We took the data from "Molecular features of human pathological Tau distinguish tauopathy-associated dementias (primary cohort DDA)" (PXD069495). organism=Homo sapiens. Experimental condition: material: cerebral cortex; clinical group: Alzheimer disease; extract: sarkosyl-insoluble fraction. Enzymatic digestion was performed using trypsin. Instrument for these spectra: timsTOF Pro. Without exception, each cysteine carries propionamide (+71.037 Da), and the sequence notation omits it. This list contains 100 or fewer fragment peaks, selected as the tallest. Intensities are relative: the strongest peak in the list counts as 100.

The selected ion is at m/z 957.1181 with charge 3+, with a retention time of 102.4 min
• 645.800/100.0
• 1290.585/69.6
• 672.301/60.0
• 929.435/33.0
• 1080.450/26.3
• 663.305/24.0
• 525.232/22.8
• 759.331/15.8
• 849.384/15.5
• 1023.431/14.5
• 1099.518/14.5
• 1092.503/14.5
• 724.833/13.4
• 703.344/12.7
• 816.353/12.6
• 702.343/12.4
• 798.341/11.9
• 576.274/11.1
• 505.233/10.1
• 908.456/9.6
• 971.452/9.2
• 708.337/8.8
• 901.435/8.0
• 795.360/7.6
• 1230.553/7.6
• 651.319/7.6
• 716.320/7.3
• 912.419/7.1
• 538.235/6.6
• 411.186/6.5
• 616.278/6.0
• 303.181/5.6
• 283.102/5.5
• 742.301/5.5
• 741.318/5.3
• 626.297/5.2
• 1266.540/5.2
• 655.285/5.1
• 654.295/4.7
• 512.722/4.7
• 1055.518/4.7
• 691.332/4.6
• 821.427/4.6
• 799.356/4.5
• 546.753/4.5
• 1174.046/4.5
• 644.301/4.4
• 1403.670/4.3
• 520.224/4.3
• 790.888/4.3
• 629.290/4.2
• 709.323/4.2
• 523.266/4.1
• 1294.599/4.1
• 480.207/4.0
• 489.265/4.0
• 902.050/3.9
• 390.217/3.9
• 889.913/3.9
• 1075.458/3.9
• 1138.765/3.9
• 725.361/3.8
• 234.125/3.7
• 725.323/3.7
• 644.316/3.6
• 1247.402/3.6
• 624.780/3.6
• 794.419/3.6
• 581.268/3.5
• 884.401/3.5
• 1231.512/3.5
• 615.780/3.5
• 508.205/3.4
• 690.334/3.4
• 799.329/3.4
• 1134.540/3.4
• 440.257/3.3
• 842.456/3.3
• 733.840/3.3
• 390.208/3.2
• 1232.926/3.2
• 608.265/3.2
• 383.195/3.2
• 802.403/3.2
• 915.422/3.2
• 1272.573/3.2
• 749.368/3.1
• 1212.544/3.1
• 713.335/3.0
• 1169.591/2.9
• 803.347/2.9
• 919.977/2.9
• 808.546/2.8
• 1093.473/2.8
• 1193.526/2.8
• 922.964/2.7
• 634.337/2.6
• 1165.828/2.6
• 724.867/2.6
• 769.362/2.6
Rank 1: (pyro)-QLGENFSGIYCSLLPLGCWSADSQR
Confidence: 99%
Modified residues: cyclisation to pyroglutamate on the N-terminus
Theoretical neutral mass: 2868.3211 Da
Error: +4.0 ppm
Bonds covered: 20 of 24
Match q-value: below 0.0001
From protein: Acylamino-acid-releasing enzyme (APEH, P13798)
Interpreted peaks: 303.181: y2, 383.195: a4, 390.208: y3, 411.186: b4, 505.233: y4, 508.205: b5-NH3, 525.232: b5, 538.235: internal IYCS, 576.274: y5, 644.301: a6, 645.800: y11++, 654.295: b6-H2O, 663.305: y6, 672.301: b6, 702.343: y12++, 741.318: b7-H2O, 742.301: b7-NH3, 759.331: b7, 798.341: b8-H2O, 799.329: b8-NH3, 802.403: y14++, 816.353: b8, 849.384: y7, 901.435: a9, 912.419: b9-NH3, 929.435: b9, 1023.431: y8, 1075.458: b10-NH3, 1080.450: y9, 1092.503: b10, 1099.518: y19++, 1193.526: y10, 1266.540: b11, 1272.573: y11-H2O, 1290.585: y11, 1294.599: y22++, 1403.670: y12